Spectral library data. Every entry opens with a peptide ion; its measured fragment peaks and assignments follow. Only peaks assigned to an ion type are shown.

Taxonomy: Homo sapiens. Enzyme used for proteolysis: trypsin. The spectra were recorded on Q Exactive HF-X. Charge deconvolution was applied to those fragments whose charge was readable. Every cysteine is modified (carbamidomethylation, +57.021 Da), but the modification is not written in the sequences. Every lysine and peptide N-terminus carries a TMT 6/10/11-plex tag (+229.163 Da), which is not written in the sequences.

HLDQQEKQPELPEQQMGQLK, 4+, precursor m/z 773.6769
(101.071,13.5) = immonium Q
(104.053,5.5) = immonium M
(186.087,5.2) = internal GQ
(199.108,8.8) = internal PE-CO
(227.102,22.4) = internal PE
(230.170,13.1) = tag ion
(240.098,7.1) = internal QE-H2O
(257.124,7.0) = internal QQ
(258.108,2.3) = internal QE
(260.106,1.3) = internal QM
(317.128,4.9) = internal QMG
(337.150,2.2) = internal QPE-H2O
(339.234,1.6) = a(1)
(340.186,7.8) = internal PEL
(355.161,24.5) = internal QPE
(367.229,8.5) = b(1)
(376.276,43.8) = y(1)
(468.245,2.0) = internal QPEL
(480.314,4.9) = b(2)
(483.219,12.3) = internal PEQQ
(486.324,1.5) = internal KQ
(489.361,36.9) = y(2)
(595.341,19.5) = b(3)
(599.410,4.3) = y(3)-H2O
(600.393,4.5) = y(3)-NH3
(615.368,1.3) = internal QEK
(617.420,11.2) = y(3)
(657.414,8.5) = y(4)-NH3
(674.441,57.4) = y(4)
(694.339,1.3) = internal PELPEQ
(695.403,1.3) = a(4)
(712.420,2.1) = internal EKQP
(723.400,6.1) = b(4)
(788.455,2.0) = y(5)-NH3
(805.481,24.9) = y(5)
(823.461,1.6) = a(5)
(837.456,1.4) = b(10)-H2O^2
(851.458,7.2) = b(5)
(916.514,4.5) = y(6)-NH3
(933.539,5.9) = y(6)
(980.501,6.6) = b(6)
(1044.573,2.3) = y(7)-NH3
(1061.597,1.3) = y(7)
(1270.667,2.5) = y(9)-NH3
(1287.693,3.7) = y(9)
(1309.766,2.8) = a(7)
(1320.737,1.3) = b(7)-NH3
(1337.760,30.9) = b(7)
(1437.824,15.1) = a(8)
(1447.799,4.7) = b(8)-H2O
(1465.819,84.5) = b(8)
(1562.873,3.2) = b(9)
(1663.919,18.7) = a(10)
(1674.892,6.0) = b(10)-NH3
(1691.914,100.0) = b(10)
(1777.003,26.0) = a(11)
(1786.975,6.3) = b(11)-H2O
(1804.998,82.6) = b(11)
(1902.048,1.9) = b(12)
(2003.100,4.8) = a(13)
(2013.075,1.7) = b(13)-H2O
(2031.094,19.1) = b(13)
(2131.160,3.4) = a(14)
(2141.136,1.7) = b(14)-H2O
(2159.152,12.3) = b(14)
(2269.188,1.7) = b(15)-H2O
(2287.211,7.9) = b(15)
Probability: 99%

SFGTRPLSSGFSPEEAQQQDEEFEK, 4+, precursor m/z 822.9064
(101.071,13.7) = immonium Q
(102.055,9.7) = immonium E
(120.081,9.9) = immonium F
(199.108,5.2) = internal PE-CO
(200.103,7.1) = internal AQ
(217.082,1.7) = internal DE-CO
(227.066,2.9) = internal DE-H2O
(227.103,13.6) = internal PE
(230.170,19.7) = tag ion
(241.082,3.7) = internal EE-H2O
(244.093,3.7) = internal QD
(245.077,5.1) = internal DE
(257.124,7.2) = internal QQ
(259.093,4.7) = internal EE
(314.135,2.1) = internal SPE
(317.202,3.1) = b(1)
(355.125,7.1) = internal QDE-H2O
(356.109,3.5) = internal DEE-H2O
(356.145,15.4) = internal PEE
(372.151,1.6) = internal QQD
(373.135,1.8) = internal QDE
(374.120,3.2) = internal DEE
(376.276,38.7) = y(1)
(427.182,3.0) = internal PEEA
(464.271,2.2) = b(2)
(487.308,5.1) = y(2)-H2O
(505.319,36.8) = y(2)
(555.241,2.6) = internal PEEAQ
(652.388,40.7) = y(3)
(763.420,7.1) = y(4)-H2O
(778.442,3.9) = b(5)
(781.431,18.9) = y(4)
(831.428,1.6) = b(14)-H2O^2
(892.463,10.1) = y(5)-H2O
(910.473,14.8) = y(5)
(988.579,2.2) = b(7)
(1007.489,3.1) = y(6)-H2O
(1025.500,25.8) = y(6)
(1075.611,1.8) = b(8)
(1135.548,5.6) = y(7)-H2O
(1136.533,5.6) = y(7)-NH3
(1153.559,8.9) = y(7)
(1162.641,2.3) = b(9)
(1219.664,13.0) = b(10)
(1245.590,1.5) = b(21)-H2O^2
(1263.605,5.4) = y(8)-H2O
(1264.593,3.7) = y(8)-NH3
(1281.615,3.7) = y(8)
(1338.738,19.4) = a(11)
(1366.732,33.4) = b(11)
(1391.665,1.6) = y(9)-H2O
(1425.770,30.1) = a(12)
(1435.754,24.1) = b(12)-H2O
(1453.765,92.1) = b(12)
(1550.818,3.7) = b(13)
(1651.866,22.7) = a(14)
(1679.861,78.1) = b(14)
(1780.908,31.3) = a(15)
(1790.894,8.3) = b(15)-H2O
(1808.903,100.0) = b(15)
(1851.945,8.0) = a(16)
(1861.933,3.4) = b(16)-H2O
(1879.941,43.5) = b(16)
(1980.006,10.2) = a(17)
(1989.986,3.6) = b(17)-H2O
(2007.999,25.1) = b(17)
(2119.036,1.8) = b(18)-NH3
(2136.057,7.8) = b(18)
Probability: 99%

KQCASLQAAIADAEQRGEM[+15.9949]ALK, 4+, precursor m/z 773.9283
(101.071,5.7) = immonium Q
(133.043,2.1) = immonium C(cam)
(230.170,21.5) = tag ion
(358.249,3.2) = b(2)^2
(376.276,18.8) = y(1)
(489.361,5.6) = y(2)
(560.398,5.7) = y(3)
(643.438,5.5) = y(4)-CH4SO
(829.503,6.3) = y(6)-CH4SO
(847.530,5.5) = a(3)
(875.527,10.8) = b(3)
(901.484,2.2) = y(15)-NH3^2
(918.568,10.5) = a(4)
(946.560,12.0) = b(4)
(1005.597,8.0) = a(5)
(1015.579,2.9) = b(5)-H2O
(1022.545,2.7) = b(15)^2
(1033.592,44.2) = b(5)
(1113.661,13.2) = y(8)-CH4SO
(1118.681,16.8) = a(6)
(1128.668,2.8) = b(6)-H2O
(1146.677,31.8) = b(6)
(1177.657,7.2) = y(8)
(1246.740,11.9) = a(7)
(1274.735,72.0) = b(7)
(1313.740,39.9) = y(10)-CH4SO
(1317.780,2.5) = a(8)
(1345.774,53.6) = b(8)
(1377.738,17.9) = y(10)
(1388.816,2.3) = a(9)
(1399.784,4.7) = b(9)-NH3
(1416.809,59.0) = b(9)
(1428.766,7.0) = y(11)-CH4SO
(1492.761,2.6) = y(11)
(1499.805,20.8) = y(12)-CH4SO
(1529.895,15.9) = b(10)
(1563.801,11.1) = y(12)
(1600.927,4.4) = b(11)
(1612.889,17.6) = y(13)-CH4SO
(1676.885,8.7) = y(13)
(1683.919,23.9) = y(14)-CH4SO
(1715.958,18.0) = b(12)
(1747.923,11.9) = y(14)
(1754.962,27.3) = y(15)-CH4SO
(1818.960,10.9) = y(15)
(1883.022,18.1) = y(16)-CH4SO
(1947.022,5.4) = y(16)
(1996.103,4.3) = y(17)-CH4SO
(2083.140,7.5) = y(18)-CH4SO
(2147.137,4.0) = y(18)
(2717.432,2.1) = b(21)
(3092.679,100.0) = precursor
Probability: 99%

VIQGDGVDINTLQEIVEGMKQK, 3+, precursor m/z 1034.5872
(101.071,4.7) = immonium Q
(187.144,1.6) = internal TL-CO
(197.129,2.4) = internal TL-H2O
(198.087,4.0) = internal NT-H2O
(201.123,3.4) = internal DI-CO
(215.140,1.5) = internal TL
(216.098,3.8) = internal NT
(229.119,3.5) = internal DI
(230.114,1.4) = internal QE-CO
(230.170,44.0) = tag ion
(242.150,4.5) = internal IQ
(258.108,7.8) = internal QE
(272.125,2.1) = internal DGV
(301.244,12.8) = a(1)
(311.172,3.6) = internal INT-H2O
(329.183,2.7) = internal INT
(329.238,29.5) = b(1)
(343.161,1.9) = internal DIN
(343.198,1.7) = internal TLQ
(371.193,3.0) = internal LQE
(376.276,17.2) = y(1)
(414.327,1.8) = a(2)
(431.299,2.2) = y(3)^2
(442.323,19.6) = b(2)
(444.209,1.5) = internal DINT
(472.241,2.0) = internal TLQE
(496.820,1.5) = y(4)^2
(504.335,10.2) = y(2)
(570.382,17.8) = b(3)
(627.404,1.8) = b(4)
(742.429,27.7) = b(5)
(799.451,13.7) = b(6)
(861.593,8.8) = y(3)
(870.524,3.3) = a(7)
(898.520,26.0) = b(7)
(992.633,4.6) = y(4)
(1013.548,52.7) = b(8)
(1049.655,45.1) = y(5)
(1126.629,18.0) = b(9)
(1160.686,2.9) = y(6)-H2O
(1178.697,33.0) = y(6)
(1240.673,10.7) = b(10)
(1277.765,37.2) = y(7)
(1323.710,20.0) = b(11)-H2O
(1341.721,32.0) = b(11)
(1390.849,21.3) = y(8)
(1436.790,3.6) = b(12)-H2O
(1454.805,5.7) = b(12)
(1519.891,14.9) = y(9)
(1629.931,2.3) = y(10)-H2O
(1647.951,17.6) = y(10)
(1711.904,8.1) = b(14)
(1761.036,6.5) = y(11)
(1862.081,3.2) = y(12)
(1976.130,2.6) = y(13)
(2360.320,5.8) = y(17)
(2773.509,3.9) = y(21)
(3101.748,100.0) = precursor
Probability: 99%